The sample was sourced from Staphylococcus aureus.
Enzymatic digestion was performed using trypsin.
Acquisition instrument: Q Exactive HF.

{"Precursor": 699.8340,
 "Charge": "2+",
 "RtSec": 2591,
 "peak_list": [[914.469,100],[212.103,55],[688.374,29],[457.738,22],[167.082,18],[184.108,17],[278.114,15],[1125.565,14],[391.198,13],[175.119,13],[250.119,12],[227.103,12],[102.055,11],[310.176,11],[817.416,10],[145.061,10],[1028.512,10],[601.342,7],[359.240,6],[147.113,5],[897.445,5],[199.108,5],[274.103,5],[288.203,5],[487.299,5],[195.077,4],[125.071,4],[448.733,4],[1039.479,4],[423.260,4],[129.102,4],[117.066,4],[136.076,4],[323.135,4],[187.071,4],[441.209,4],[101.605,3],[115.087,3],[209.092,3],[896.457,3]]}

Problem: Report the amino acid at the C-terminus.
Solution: Arginine (R).

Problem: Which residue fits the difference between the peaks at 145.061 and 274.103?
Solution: Observed 129.042, residue mass 129.043, matched to glutamate (E).

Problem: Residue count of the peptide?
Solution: The peptide has 13 residues.

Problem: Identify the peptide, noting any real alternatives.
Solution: SGEPNPESNQALR, probability 0.99

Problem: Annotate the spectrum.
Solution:
* 102.055 = imm(E)
* 117.066 = a2
* 145.061 = b2
* 175.119 = y1
* 184.108 = internal PN-CO
* 187.071 = internal GE
* 199.108 = internal EP-CO
* 209.092 = internal EP-H2O
* 212.103 = internal PN
* 227.103 = internal EP
* 274.103 = b3
* 288.203 = y2
* 359.240 = y3
* 448.733 = y8-H2O²⁺
* 457.738 = y8²⁺
* 487.299 = y4
* 601.342 = y5
* 688.374 = y6
* 817.416 = y7
* 896.457 = y8-H2O
* 897.445 = y8-NH3
* 914.469 = y8
* 1028.512 = y9
* 1125.565 = y10

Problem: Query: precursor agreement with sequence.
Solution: theoretical_mz=699.8340; error=-0.1 ppm.